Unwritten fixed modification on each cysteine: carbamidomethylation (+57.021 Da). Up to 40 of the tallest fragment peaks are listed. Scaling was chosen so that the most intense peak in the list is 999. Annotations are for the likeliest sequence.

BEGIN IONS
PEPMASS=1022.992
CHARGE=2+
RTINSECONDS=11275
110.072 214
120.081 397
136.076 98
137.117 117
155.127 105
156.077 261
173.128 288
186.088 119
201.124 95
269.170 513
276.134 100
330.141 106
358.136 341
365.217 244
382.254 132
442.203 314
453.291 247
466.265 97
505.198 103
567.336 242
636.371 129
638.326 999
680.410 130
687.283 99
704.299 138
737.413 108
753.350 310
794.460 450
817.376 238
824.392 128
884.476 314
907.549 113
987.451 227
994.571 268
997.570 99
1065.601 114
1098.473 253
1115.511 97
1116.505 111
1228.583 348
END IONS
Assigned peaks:
  110.072 immonium H
  120.081 immonium F
  136.076 immonium Y
  156.077 y1+
  276.134 internal QF
  330.141 a3+
  358.136 b3+
  442.203 y4+
  505.198 b4+
  638.326 y6+
  704.299 b6+
  753.350 y7+
  817.376 b7+
  824.392 y8+
  987.451 y9+
  1098.473 y10-NH3+
  1115.511 y10+
  1116.505 y10+ iso1
  1228.583 y11+
Proposed sequence: NN[Deamidated]QFQALLQYADPVSAQH [0.45]; else N[Deamidated]NQFQALLQYADPVSAQH [0.45]; else NNQ[Deamidated]FQALLQYADPVSAQH [0.05]
Protein: Polypyrimidine tract-binding protein 1 (PTBP1, P26599) | Protein positions: 219-236 | Organism: Homo sapiens | Measured neutral mass: 2043.969 Da

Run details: The sample analysed here came from Homo sapiens. The sample: material: formalin-fixed paraffin-embedded tumor tissue; clinical group: diffuse large B-cell lymphoma; mixed: patient tumor and super-SILAC cell line standard; extract: tryptic peptides, strong anion exchange fractionation. For these spectra the fragmentation method was HCD.